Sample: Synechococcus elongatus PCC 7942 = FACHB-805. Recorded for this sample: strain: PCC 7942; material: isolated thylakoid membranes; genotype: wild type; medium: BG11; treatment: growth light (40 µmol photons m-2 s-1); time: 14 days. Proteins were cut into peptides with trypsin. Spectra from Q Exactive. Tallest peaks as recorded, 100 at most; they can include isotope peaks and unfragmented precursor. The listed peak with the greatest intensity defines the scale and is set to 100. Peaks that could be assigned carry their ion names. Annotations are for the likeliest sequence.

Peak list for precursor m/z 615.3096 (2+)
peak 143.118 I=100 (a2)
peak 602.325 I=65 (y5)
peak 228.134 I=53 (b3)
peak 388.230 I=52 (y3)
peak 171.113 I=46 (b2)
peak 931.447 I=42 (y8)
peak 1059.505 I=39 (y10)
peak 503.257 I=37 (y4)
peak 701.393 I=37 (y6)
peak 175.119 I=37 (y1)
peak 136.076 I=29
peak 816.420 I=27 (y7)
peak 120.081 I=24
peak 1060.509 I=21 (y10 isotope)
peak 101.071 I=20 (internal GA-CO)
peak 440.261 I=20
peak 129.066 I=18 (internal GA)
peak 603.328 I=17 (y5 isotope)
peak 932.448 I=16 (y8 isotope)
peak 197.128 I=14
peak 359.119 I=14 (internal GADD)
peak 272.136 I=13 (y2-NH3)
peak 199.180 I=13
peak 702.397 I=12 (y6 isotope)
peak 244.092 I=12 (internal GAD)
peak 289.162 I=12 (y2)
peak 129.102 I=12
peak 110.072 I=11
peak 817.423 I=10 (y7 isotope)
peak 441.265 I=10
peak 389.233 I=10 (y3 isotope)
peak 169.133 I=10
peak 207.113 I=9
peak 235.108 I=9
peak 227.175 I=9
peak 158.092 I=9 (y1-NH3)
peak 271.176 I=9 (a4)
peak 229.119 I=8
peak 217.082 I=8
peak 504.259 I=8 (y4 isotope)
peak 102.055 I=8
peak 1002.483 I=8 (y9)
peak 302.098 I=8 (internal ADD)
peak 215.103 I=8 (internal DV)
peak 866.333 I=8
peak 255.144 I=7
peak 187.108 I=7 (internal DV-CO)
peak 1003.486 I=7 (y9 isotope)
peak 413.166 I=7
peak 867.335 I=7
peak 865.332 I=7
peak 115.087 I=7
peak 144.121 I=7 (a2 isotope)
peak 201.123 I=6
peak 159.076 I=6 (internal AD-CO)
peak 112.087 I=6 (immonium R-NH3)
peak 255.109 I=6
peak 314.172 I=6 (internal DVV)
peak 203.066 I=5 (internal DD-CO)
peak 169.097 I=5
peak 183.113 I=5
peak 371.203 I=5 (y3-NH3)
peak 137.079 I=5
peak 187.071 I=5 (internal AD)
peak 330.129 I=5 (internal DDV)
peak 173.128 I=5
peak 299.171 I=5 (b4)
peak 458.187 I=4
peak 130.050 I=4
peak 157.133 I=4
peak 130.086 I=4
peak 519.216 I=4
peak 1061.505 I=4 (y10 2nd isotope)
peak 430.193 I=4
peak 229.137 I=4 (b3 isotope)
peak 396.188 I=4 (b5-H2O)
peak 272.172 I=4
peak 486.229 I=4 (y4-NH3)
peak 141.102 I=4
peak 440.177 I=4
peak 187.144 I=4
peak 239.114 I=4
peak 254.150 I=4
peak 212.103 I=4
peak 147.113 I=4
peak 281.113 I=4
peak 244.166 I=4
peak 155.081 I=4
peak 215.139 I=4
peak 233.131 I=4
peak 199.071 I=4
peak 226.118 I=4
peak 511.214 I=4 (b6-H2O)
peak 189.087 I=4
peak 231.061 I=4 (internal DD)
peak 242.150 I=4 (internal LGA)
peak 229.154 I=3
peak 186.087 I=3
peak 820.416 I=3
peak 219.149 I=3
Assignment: GLGADDVVDVNR
Conf.: confident
Alternative assignments: n/a
Formula: C50H84N16O20
Calculated monoisotopic mass: 1228.6048 Da
Error: -0.1 ppm
Share of listed intensity explained: 70%
Measured neutral mass: 1228.605 Da